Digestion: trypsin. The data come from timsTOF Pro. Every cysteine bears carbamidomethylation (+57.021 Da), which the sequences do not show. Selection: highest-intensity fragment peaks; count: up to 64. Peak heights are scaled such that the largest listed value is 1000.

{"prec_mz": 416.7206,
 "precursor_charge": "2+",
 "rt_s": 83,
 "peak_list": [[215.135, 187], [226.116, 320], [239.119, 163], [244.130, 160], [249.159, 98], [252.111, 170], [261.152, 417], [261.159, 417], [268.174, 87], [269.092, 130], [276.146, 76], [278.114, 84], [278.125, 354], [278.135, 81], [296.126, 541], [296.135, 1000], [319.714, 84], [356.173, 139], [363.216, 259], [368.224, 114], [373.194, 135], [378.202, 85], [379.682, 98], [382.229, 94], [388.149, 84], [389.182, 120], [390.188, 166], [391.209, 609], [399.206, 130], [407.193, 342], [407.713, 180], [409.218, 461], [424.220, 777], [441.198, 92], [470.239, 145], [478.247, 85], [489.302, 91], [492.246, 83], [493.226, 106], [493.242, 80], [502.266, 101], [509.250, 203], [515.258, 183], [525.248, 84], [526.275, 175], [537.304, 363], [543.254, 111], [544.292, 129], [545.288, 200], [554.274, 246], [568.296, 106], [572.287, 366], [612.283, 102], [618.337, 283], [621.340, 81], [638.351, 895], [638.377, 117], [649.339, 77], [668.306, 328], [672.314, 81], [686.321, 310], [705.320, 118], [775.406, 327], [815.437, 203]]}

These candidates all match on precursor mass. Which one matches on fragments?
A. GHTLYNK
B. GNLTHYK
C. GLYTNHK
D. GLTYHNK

Select A (GHTLYNK). Tally of matched b and y ions: 9 for A, 2 for B, 2 for C and 4 for D.

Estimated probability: 99%
What each peak is:
- b3, 296.135
- y5, 638.351
- y3, 424.220
- b4-H2O, 391.209
- b4, 409.218
- y2, 261.159
- b5, 572.287
- y4, 537.304
- b3-H2O, 278.125
- y3-NH3, 407.193
- b6-H2O, 668.306
- y6, 775.406
- b6, 686.321
- b5-H2O, 554.274
- internal-HTLY, 515.258
- precursor-H2O++, 407.713
- y2-NH3, 244.130
- a5, 544.292
- internal-TLY, 378.202
- internal-YN, 278.114
- internal-TLYN, 492.246